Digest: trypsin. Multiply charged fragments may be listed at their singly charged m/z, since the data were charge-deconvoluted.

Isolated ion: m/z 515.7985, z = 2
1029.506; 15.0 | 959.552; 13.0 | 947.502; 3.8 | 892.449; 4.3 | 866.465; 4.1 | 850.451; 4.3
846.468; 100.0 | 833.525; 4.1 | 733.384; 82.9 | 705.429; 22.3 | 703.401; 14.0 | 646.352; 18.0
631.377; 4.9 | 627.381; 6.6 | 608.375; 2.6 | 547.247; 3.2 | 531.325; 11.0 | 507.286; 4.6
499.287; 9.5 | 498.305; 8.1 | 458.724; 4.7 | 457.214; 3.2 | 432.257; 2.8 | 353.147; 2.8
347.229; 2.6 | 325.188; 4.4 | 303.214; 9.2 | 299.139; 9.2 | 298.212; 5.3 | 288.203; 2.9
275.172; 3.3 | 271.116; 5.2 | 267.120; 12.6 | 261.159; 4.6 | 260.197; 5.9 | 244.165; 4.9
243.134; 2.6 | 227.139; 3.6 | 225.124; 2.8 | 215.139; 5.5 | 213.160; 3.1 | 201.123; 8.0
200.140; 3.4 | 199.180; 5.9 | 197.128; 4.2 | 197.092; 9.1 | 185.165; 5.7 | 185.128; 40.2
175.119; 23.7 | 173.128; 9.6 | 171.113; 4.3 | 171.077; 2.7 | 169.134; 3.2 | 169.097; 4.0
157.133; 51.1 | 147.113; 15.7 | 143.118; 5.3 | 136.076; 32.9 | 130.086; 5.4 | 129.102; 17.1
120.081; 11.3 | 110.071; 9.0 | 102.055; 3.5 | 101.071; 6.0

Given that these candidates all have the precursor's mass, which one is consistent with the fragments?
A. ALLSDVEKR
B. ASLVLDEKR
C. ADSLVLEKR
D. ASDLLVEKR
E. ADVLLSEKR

The answer is A, ALLSDVEKR. Matched b and y ions: 10 for A, 4 for B, 4 for C, 5 for D and 4 for E.

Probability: 0.99
Annotation:
- imm. E, 102.055
- a2, 157.133
- internal LS-CO, 173.128
- y1, 175.119
- b2, 185.128
- internal LS, 201.123
- b3, 298.212
- y2, 303.214
- y3, 432.257
- prec-NH3(2+), 507.286
- y4, 531.325
- y5, 646.352
- y6, 733.384
- y7, 846.468
- y8, 959.552